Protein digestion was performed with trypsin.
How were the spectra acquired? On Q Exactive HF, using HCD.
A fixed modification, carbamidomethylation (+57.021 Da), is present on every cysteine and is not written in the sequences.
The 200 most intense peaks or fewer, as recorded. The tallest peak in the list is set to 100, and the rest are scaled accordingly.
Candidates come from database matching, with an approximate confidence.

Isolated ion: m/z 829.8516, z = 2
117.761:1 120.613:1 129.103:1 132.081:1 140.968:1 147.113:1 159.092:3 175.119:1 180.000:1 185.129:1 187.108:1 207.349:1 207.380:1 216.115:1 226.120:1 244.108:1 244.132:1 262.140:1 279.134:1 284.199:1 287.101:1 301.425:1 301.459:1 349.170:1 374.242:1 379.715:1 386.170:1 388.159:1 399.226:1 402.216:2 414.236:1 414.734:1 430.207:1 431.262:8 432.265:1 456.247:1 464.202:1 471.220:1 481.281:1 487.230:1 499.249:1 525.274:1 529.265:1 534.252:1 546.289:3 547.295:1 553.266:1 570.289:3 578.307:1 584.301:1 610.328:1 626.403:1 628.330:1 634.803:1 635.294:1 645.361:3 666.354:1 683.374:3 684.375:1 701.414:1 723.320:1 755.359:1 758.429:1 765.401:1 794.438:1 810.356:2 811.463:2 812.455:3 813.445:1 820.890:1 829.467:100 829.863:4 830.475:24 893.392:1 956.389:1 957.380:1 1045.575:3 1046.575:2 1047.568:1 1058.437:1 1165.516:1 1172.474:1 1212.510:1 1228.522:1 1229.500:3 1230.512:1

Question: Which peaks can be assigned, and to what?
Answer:
147.11	y1
262.14	y2
349.17	y3
464.20	y4
723.32	y7
810.36	y8
957.38	y9
1058.44	y10
1172.47	y11
1229.50	y12
187.11	b2
244.13	b3
430.21	b4
487.23	b5
129.10	y1-H2O
893.39	y9-CH4SO
226.12	b3-H2O
402.22	a4
159.09	imm W
1230.51	y12 isotope

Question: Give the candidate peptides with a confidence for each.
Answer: VSGWGNTM[Oxidation]SSTADSN[Deamidated]K - 99%

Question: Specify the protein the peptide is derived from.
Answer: Serine protease 59, tandem duplicate 2 isoform X1 (prss59.2, A0AC58HF42), residues 152 to 167; the same sequence is also encoded elsewhere (other genes: 1).

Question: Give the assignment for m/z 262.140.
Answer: The ion y2 gives the peak at m/z 262.140; it corresponds to the last 2 residues (NK), charge 1+.

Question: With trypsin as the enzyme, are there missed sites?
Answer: Count: 0.

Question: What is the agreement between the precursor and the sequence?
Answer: The error is -0.2 ppm, given a calculated m/z of 829.8518.